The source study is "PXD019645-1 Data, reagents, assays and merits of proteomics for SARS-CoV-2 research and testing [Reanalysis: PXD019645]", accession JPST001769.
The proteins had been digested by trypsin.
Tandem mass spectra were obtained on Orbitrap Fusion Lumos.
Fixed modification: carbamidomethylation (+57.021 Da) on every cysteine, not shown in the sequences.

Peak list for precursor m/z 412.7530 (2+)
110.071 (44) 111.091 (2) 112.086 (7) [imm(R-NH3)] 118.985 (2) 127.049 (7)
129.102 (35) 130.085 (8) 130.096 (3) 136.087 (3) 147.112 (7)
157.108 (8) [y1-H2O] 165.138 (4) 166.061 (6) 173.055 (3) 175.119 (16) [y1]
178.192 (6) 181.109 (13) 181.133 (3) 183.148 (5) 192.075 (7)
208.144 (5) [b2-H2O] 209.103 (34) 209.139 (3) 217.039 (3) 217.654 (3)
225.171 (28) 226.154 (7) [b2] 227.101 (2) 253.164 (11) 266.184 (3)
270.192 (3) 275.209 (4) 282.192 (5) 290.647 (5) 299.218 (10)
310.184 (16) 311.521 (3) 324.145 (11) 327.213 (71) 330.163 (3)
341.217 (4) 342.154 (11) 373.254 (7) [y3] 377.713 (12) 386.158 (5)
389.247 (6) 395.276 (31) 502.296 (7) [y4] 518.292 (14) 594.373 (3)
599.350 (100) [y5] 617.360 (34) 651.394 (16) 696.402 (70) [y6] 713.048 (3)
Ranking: {"KPPEVVR": "confident, 99%"}
Modifications: none | Chemical formula: C37H65N11O10 | Precursor mass error: -0.2 ppm | Neutral mass: 823.491 Da | Stretches of unproven order: none